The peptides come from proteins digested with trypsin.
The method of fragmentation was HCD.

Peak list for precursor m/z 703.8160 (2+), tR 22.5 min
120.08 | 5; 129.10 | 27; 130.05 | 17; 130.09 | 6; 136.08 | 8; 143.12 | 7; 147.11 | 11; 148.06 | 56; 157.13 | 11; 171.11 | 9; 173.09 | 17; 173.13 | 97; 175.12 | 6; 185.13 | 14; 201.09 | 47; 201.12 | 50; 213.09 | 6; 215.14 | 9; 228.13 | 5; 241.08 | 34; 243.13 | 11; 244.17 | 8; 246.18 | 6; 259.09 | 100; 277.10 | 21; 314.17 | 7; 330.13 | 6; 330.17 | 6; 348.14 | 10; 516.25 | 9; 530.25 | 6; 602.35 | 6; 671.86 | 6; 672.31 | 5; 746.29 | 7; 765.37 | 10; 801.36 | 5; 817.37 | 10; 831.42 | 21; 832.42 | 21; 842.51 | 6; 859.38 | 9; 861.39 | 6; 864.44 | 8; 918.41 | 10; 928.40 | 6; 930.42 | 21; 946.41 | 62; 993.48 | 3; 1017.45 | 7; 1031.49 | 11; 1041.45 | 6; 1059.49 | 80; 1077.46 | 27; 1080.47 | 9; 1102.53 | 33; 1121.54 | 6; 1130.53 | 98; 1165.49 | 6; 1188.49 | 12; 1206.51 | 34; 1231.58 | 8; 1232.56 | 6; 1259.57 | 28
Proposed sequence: SLESERDELAEE, probability 99%
Monoisotopic mass: 1405.6209 Da
Mass error: -2.4 ppm
Explained intensity: 74%
Backbone bonds with an ion: 8 of 11
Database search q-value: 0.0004
From protein: Myosin-10 (Myh10, A0A2B4SU04)
Location: 1760-1771
Precursor neutral mass: 1405.617 Da
Order not fixed by the main ion series: S1-L2, S4-E5, R6-D7
Assignments:
130.05: y1-H2O
148.06: y1
157.13: internal-LA-CO
173.09: internal-AE-CO
173.13: a2
185.13: internal-LA
201.09: internal-AE
201.12: b2
215.14: internal-LE-CO
243.13: internal-LE
259.09: y2-H2O
277.10: y2
314.17: internal-ELA
330.13: y3-H2O
330.17: b3
348.14: y3
530.25: b9++
817.37: b7
861.39: y7
918.41: a8
928.40: b8-H2O
946.41: b8
1059.49: b9
1077.46: y9
1102.53: a10
1130.53: b10
1188.49: y10-H2O
1206.51: y10
1231.58: a11
1259.57: b11